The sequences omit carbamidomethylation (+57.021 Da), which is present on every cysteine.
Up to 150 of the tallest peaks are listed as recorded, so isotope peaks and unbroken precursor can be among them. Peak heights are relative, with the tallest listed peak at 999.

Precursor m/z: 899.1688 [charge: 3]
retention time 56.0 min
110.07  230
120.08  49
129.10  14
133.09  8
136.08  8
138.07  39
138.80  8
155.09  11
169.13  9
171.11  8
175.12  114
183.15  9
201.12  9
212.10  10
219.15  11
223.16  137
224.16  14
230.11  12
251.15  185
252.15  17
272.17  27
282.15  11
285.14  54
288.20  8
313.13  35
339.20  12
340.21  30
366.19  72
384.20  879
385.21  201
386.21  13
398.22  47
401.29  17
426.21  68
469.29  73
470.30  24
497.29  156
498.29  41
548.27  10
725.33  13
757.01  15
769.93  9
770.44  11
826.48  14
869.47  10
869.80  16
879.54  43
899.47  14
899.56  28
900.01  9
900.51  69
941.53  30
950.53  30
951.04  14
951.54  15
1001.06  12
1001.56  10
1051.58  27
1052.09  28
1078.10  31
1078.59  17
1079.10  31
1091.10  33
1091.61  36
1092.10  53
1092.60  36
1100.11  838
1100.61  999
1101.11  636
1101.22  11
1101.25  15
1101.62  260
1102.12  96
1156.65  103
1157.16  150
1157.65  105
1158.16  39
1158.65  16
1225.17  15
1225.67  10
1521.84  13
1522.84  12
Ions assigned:
y1+ +R 175.12
y2+ +I 288.20
y3+ +I 401.29
y14++ 769.93
y15++ +I 826.48
y17++ +TF 950.53
y18++ +T 1001.06
y19++ +T 1051.58
y20++ +P 1100.11
y21++ +L 1156.65
y22++ +H 1225.17
b3+ +VFH 384.20
b4+ +L 497.29
y7-NH3+ 879.54
y14-NH3+ 1521.84
y17-H2O++ 941.53
y20-H2O++ 1091.10
b3-H2O+ 366.19
a2+ 219.15
a4+ 469.29
int. IG 171.11
int. HL-CO 223.16
int. HL 251.15
int. FH 285.14
int. FHL 398.22
int. PTTTF 548.27
Imm-H 110.07
Imm-F 120.08
int. HL-CO isotope 224.16
int. HL isotope 252.15
b3+ isotope 385.21
b3+ 2nd isotope 386.21
a4+ isotope 470.30
b4+ isotope 498.29
y14++ isotope 770.44
y17++ isotope 951.04
y17++ 2nd isotope 951.54
y18++ isotope 1001.56
y19++ isotope 1052.09
y20-H2O++ isotope 1091.61
y20-H2O++ 2nd isotope 1092.10
y20-H2O++ 3rd isotope 1092.60
y20++ isotope 1100.61
y20++ 2nd isotope 1101.11
y20++ 3rd isotope 1101.62
y21++ isotope 1157.16
y21++ 2nd isotope 1157.65
y21++ 3rd isotope 1158.16
y22++ isotope 1225.67
y14-NH3+ isotope 1522.84
Candidates:
  VFHLPTTTFIGGQESALPLREIIR, probability 90%
Modified residues: none; Calculated monoisotopic mass: 2694.4857 Da; Precursor mass error: -0.4 ppm; Share of listed intensity explained: 89%; From protein: 2-oxoglutarate dehydrogenase complex component E1 (OGDH, Q02218); Protein's organism: Homo sapiens; Order not fixed by the main ion series: V1-F2, T8-F9, G11-E21

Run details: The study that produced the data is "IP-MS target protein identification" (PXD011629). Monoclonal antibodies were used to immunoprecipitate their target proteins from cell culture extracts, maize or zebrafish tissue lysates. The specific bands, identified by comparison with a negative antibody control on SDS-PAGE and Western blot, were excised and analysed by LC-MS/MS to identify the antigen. Sample conditions: material: SDS-PAGE gel band of immunoprecipitate; treatment: immunoprecipitation with monoclonal antibody; extract: antibody pull-down, in-gel digest. Protease for the digest: trypsin. The peptide ions were fragmented by HCD.